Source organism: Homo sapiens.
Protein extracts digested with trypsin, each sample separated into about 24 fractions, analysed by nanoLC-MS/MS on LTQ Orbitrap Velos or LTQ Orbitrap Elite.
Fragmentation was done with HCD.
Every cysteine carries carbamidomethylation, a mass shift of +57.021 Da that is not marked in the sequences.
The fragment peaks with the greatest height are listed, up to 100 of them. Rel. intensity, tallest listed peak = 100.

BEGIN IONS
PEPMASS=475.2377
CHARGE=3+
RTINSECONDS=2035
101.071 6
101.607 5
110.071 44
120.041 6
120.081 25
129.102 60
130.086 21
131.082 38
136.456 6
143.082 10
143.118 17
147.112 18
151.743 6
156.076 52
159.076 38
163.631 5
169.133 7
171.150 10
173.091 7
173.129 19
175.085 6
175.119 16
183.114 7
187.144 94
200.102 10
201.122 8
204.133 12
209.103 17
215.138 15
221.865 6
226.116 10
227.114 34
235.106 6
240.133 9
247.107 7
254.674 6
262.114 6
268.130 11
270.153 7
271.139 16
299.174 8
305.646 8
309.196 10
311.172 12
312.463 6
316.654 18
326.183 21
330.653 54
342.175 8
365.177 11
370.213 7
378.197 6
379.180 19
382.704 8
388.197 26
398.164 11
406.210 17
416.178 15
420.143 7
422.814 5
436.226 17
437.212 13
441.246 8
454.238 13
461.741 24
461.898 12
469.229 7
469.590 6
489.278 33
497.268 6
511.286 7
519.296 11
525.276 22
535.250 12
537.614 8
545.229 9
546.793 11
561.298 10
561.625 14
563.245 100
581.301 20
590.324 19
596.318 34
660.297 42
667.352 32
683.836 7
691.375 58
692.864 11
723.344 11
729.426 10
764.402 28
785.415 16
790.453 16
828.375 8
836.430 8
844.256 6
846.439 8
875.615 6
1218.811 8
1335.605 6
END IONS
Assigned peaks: 156.076 (y1 +H) | 227.114 (y2 +A) | 326.183 (y3 +V) | 454.238 (y4 +Q) | 525.276 (y5 +A) | 596.318 (y6 +A) | 667.352 (y7 +A) | 764.402 (y8 +P) | 382.704 (y8^2+) | 683.836 (y13^2+) | 416.178 (b4) | 563.245 (b5 +F) | 660.297 (b6 +P) | 330.653 (b6^2+) | 379.180 (b7^2+ +P) | 828.375 (b8 +A) | 209.103 (y2-18) | 437.212 (y4-17) | 398.164 (b4-18) | 545.229 (b5-18) | 535.250 (a5) | 469.229 (precursor-18^3+) | 240.133 (internal-PAA) | 271.139 (internal-AAQ) | 299.174 (internal-AQV) | 311.172 (internal-PAAA) | 342.175 (internal-AAAQ) | 101.071 (imm(Q)) | 110.071 (imm(H)) | 120.081 (imm(F))
Proposed peptide: GDKDFPPAAAQVAH - 99%
Mods: none; Mass error: +1.5 ppm; Explained intensity: 41%; Protein: Death-associated protein 1 (DAP, P51397); Residues the ladder does not order: D2-D4